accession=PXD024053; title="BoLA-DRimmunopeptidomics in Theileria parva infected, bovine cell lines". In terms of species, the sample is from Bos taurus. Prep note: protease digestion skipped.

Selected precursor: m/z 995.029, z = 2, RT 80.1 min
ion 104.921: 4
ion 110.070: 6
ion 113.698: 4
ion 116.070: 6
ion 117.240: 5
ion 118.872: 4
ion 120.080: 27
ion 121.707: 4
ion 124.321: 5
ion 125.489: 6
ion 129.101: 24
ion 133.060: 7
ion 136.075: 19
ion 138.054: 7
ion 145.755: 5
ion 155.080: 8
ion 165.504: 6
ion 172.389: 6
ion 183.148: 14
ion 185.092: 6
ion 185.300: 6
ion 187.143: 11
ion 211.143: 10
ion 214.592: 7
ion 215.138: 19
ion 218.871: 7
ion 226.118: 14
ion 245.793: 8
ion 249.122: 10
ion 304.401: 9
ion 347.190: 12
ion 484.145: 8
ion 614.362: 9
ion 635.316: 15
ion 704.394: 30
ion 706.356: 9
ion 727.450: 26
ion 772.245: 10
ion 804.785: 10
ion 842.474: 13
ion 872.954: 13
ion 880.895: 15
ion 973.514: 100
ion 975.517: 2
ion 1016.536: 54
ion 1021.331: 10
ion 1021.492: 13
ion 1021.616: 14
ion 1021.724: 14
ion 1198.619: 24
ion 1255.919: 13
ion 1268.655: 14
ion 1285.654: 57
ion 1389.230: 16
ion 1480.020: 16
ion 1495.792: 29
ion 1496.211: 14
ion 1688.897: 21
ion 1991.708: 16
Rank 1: GPIAKFLDMPQSPLFTLN (prob. 0.98)
Calculated mass: 1988.0441 Da | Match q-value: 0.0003 | From protein: UDP-glucose ceramide glucosyltransferase-like 1 (UGGT1, A0AAA9TE87) | Residues: 1066-1083 | Organism: Bos taurus
Interpreted peaks: 973.514 is b9; 1285.654 is b12; 1016.536 is y9; 704.394 is y6; 1495.792 is b14; 120.080 is imm. F; 727.450 is b7; 1198.619 is b11; 215.138 is TL internal; 226.118 is PQ internal; 183.148 is PI-CO internal; 842.474 is b8; 347.190 is y3; 187.143 is TL-CO internal; 211.143 is PI internal; 249.122 is FT internal; 614.362 is b6; 155.080 is b2; 133.060 is y1; 185.092 is SP internal